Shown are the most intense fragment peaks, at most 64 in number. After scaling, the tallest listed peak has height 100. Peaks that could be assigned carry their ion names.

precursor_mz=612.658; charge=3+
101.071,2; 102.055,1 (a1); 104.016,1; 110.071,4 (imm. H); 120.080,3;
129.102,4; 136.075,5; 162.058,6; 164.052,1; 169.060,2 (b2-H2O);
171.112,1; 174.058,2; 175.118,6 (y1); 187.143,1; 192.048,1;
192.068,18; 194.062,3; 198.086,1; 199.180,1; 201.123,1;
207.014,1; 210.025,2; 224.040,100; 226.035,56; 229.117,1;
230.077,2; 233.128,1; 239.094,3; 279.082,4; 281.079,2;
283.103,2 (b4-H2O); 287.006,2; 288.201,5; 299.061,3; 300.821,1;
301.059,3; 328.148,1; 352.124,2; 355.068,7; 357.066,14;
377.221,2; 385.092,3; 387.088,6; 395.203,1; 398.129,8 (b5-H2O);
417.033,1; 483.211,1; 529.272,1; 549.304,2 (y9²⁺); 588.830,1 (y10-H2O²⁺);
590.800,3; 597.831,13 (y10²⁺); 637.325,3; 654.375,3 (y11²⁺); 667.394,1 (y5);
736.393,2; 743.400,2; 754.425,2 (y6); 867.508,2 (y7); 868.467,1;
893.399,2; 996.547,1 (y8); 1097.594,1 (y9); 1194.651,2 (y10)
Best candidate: EGGGDILPTELSHINKR
Estimated probability: 99%
PTMs: none
Theoretical neutral mass: 1834.9537 Da
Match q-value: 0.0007
Precursor neutral mass: 1834.952 Da
Stretches of unproven order: E1-I6, H13-K16

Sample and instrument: The digest was prepared with trypsin. Spectra were acquired on Q Exactive HF.